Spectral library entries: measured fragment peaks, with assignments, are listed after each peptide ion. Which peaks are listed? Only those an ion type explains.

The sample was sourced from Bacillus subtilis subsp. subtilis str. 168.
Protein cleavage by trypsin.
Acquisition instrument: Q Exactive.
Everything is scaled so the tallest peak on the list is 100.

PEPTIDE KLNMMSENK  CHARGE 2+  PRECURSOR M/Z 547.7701
101.108 = 4 [a1+]
104.054 = 2 [immonium M]
129.102 = 100 [y1-H2O+]
130.087 = 13 [y1-NH3+]
147.113 = 17 [y1+]
224.176 = 4 [b2-H2O+]
242.185 = 2 [b2+]
244.128 = 10 [y2-NH3+]
261.156 = 18 [y2+]
339.202 = 4 [b3-NH3+]
477.227 = 6 [y4+]
608.270 = 8 [y5+]
739.312 = 2 [y6+]
853.356 = 15 [y7+]
966.431 = 9 [y8+]
Assignment confidence: secure, 99%